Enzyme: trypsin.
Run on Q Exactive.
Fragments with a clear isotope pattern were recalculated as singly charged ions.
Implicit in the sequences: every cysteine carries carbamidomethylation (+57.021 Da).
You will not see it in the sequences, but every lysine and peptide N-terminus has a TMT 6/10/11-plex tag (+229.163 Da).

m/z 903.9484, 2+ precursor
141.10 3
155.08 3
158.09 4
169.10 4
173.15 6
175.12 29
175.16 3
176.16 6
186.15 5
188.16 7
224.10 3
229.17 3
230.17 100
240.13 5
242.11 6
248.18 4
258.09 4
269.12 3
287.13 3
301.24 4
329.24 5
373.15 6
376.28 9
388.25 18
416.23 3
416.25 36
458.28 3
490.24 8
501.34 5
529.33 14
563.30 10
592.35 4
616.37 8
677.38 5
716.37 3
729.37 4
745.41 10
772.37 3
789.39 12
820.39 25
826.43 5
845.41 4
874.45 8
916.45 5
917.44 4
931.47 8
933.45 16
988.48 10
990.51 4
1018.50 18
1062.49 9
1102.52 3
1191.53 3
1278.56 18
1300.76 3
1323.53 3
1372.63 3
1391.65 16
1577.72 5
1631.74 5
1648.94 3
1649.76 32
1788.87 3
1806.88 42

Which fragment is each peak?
{"y1": 175.12, "y7": 789.39, "y9": 933.45, "y10": 1062.49, "y11": 1191.53, "y12": 1278.56, "y13": 1391.65, "b1": 416.25, "b2": 529.33, "b3": 616.37, "b4": 745.41, "b5": 874.45, "b6": 931.47, "b7": 1018.50, "y1-NH3": 158.09, "y2-NH3": 287.13, "y7-NH3": 772.37, "b11-H2O": 1372.63, "a1": 388.25, "a2": 501.34, "a7": 990.51, "p": 1806.88, "internal GSP-H2O": 224.10, "internal GSP": 242.11, "internal PGSM": 373.15, "whole tag": 230.17}

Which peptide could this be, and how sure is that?
- WLSEEGSPGSMIER (prob. 99%)

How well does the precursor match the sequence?
The calculated m/z comes out at 903.9483, for an error of +0.1 ppm.

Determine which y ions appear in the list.
y1, y7, y9, y10, y11, y12 and y13.

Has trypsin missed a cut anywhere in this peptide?
Missed cleavages: none.